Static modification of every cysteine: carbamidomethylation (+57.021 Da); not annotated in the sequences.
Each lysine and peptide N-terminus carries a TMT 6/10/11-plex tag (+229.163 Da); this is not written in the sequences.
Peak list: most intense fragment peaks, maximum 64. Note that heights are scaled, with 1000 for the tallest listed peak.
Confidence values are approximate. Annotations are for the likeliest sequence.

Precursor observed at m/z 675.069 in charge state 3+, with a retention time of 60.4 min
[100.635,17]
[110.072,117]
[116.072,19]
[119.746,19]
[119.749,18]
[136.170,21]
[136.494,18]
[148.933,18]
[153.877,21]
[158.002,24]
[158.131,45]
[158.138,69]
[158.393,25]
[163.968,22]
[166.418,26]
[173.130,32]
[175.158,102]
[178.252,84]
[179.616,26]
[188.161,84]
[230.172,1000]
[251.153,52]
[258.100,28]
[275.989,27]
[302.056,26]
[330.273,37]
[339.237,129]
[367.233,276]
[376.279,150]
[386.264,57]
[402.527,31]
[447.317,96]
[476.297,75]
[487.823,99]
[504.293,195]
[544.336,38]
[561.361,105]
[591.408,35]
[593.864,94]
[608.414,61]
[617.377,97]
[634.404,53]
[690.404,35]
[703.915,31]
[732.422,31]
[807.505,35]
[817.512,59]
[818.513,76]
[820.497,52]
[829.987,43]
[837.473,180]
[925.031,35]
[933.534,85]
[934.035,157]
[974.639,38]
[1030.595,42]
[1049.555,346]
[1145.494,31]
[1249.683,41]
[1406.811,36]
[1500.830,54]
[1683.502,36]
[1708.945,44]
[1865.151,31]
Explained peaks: y1 +K = 376.28, y2 +A = 447.32, y3 +N = 561.36, y4 +E = 690.40, y5 +F = 837.47, y7 +PD = 1049.56, y8 +K = 1406.81, y8++ = 703.92, b1 +H = 367.23, b2 +H = 504.29, b3 +L = 617.38, b4 +K = 974.64, b4++ = 487.82, b6++ +PD = 593.86, y3-NH3 = 544.34, a1 = 339.24, a2 = 476.30, internal-HL = 251.15, internal-HLK = 608.41, H immonium = 110.07, cleaved tag = 230.17
Call: HHLKPDFENAK
Est. probability: 0.99
Chemical formula: C84[13C]12H150N21[15N]3O23
Theoretical neutral mass: 2022.1619 Da
Matched intensity: 64%
Backbone bonds with an ion: 9 of 10
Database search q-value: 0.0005
From protein: Molybdopterin oxidoreductase (Dhaf_1197, B8G140)
Residues: 244-254
Protein's organism: Desulfitobacterium hafniense
Stretches of unproven order: P5-D6

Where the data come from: The sample was obtained from Desulfitobacterium hafniense DCB-2. Sample conditions: strain: DCB-2; material: cells; extract: OFF-Gel peptide fraction; fraction: 09. The protease used was trypsin. Spectra were recorded on Orbitrap Fusion Lumos using HCD fragmentation.